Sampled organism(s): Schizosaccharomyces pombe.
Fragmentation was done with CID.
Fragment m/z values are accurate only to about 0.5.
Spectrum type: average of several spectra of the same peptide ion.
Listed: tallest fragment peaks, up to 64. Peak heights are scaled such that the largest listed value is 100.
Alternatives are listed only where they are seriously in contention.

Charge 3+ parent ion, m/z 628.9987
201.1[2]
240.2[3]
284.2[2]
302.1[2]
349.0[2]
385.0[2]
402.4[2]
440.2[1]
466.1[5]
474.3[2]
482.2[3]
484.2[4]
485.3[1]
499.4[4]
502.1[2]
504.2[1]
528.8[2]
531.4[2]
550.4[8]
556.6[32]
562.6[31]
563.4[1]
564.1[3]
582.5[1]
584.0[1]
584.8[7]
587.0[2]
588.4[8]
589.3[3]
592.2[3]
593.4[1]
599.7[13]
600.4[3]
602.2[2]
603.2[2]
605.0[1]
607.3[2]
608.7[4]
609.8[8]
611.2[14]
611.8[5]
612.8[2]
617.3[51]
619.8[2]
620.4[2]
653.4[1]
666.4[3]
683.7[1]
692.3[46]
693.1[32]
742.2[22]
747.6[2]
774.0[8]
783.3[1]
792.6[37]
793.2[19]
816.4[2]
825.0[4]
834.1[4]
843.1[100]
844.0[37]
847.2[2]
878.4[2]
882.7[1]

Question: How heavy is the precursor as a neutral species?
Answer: 1883.974 Da, obtained as 3 × (m/z − 1.00728).

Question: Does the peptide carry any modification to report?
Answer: Modifications to report: none.

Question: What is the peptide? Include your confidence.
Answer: SLTTVWAEHLSEEVKR - very strong

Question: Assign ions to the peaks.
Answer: b2+ at 201.1 | b3-H2O+ at 284.2 | b5-H2O+ at 484.2 | b5-H2O+ 13C at 485.3 | y8++ at 499.4 | y14+++ at 562.6 | y10++ at 599.7 | y11++ at 692.3 | y12++ or b13++ at 742.2 | y13++ at 792.6 | y14++ at 843.1

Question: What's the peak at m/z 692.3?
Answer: The peak at m/z 692.3 is the ion y11++, which here means the last 11 residues (WAEHLSEEVKR), charge 2+.